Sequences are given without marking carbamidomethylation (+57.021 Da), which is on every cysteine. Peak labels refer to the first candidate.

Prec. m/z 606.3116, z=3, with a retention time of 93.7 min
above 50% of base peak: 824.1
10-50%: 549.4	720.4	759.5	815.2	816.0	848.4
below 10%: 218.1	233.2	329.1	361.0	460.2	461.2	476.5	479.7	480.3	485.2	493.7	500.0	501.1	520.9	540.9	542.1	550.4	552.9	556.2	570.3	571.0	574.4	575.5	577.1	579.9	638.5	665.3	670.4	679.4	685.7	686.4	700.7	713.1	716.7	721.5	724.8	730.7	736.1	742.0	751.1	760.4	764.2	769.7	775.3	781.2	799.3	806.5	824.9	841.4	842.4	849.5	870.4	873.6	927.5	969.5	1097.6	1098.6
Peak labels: 218.1 -> y2; 460.2 -> y4; 549.4 -> b9++; 679.4 -> b11++; 720.4 -> y6; 721.5 -> y6 13C; 736.1 -> b12++; 759.5 -> y12++; 815.2 -> y13-H2O++; 824.1 -> y13++; 841.4 -> b7; 842.4 -> b7 13C; 848.4 -> y7; 849.5 -> y7 13C; 873.6 -> y14++; 969.5 -> b8; 1097.6 -> b9; 1098.6 -> b9 13C
Sequence: AVEFHQEQQIFIEAK
Conf.: near certain, 99%
Runners-up: none close
PTMs: none
Chemical formula: C83H125N21O25
Explained intensity: 64%
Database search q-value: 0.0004
Observed mass: 1815.913 Da
Order taken from the database: F4-E7, I10-F11, A14-K15

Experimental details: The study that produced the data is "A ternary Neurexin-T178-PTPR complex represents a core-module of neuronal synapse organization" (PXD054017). Species listed for the study: Mus musculus and Rattus norvegicus. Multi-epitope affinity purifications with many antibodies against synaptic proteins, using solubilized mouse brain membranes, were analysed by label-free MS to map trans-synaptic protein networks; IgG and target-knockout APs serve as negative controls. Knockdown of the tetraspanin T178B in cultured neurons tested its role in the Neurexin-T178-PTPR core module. Recorded for this sample: material: brain membrane fraction; treatment: affinity purification with anti-NXPH3; method: Orbitrap Elite, CID top10. enzyme=trypsin. Fragmentation was carried out by CID. Fragment m/z values are accurate only to about 0.5.